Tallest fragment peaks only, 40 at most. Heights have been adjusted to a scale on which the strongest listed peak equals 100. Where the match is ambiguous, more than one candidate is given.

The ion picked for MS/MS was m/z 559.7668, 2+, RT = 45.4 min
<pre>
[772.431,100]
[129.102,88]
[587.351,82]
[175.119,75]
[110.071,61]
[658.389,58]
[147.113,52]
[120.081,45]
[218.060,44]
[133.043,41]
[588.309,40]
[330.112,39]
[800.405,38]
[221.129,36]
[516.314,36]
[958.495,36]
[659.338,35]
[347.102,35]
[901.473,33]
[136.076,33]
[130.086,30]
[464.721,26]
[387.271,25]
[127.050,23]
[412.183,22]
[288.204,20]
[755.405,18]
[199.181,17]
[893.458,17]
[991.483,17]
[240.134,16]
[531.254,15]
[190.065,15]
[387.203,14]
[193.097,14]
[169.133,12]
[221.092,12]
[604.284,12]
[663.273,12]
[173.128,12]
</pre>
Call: C(+57.02)GENAAEVLR (near certain, 99%)
PTMs: carbamidomethylation on C1 | Chemical formula: C44H75N15O17S | Precursor error: +0.4 ppm | Backbone bonds with an ion: 9 of 9 | Neutral mass: 1117.519 Da
Annotated peaks:
y7 772.43
y5 587.35
y1 175.12
y6 658.39
b2 218.06
a1 133.04
y4 516.31
y9 958.50
b3 347.10
y8 901.47
y3 387.27
y2 288.20
y7-NH3 755.41
a2 190.07

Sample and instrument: The digesting enzyme was trypsin. Instrument: Orbitrap Exploris 480; fragmentation: HCD.